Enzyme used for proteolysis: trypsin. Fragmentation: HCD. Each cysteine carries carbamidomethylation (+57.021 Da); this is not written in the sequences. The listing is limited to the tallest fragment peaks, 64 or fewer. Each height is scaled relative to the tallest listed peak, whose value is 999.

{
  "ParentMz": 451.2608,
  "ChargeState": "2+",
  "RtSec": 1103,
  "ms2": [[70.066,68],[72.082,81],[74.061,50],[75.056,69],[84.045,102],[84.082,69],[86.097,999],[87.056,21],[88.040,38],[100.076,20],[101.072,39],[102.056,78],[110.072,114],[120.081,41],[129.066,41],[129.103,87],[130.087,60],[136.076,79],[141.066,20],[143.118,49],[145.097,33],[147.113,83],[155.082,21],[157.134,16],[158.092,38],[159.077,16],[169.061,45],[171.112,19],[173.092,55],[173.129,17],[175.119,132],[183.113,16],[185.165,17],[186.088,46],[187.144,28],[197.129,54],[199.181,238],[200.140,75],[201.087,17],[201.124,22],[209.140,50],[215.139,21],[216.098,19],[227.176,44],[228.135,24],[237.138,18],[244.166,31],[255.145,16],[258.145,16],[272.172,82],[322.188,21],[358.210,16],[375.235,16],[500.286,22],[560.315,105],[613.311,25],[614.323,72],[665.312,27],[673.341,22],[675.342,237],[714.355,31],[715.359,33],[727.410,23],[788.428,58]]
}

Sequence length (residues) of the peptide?
Residue count: 8.

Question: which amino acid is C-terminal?
The residue is arginine (R).

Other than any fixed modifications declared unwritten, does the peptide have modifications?
Negative.

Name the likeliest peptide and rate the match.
{"LLDGQTVR": 0.99}

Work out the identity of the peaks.
175.119: y1, 375.235: y3, 560.315: y5, 675.342: y6, 788.428: y7, 227.176: b2, 158.092: y1-NH3, 358.210: y3-NH3, 199.181: a2, 173.129: TV-CO internal, 183.113: TV-H2O internal, 186.088: GQ internal, 201.124: TV internal, 72.082: imm. V, 74.061: imm. T, 84.045: imm. Q-NH3, 86.097: imm. L/I, 88.040: imm. D, 101.072: imm. Q

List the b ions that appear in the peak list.
b2.

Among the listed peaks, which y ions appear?
y1, y3, y5, y6 and y7.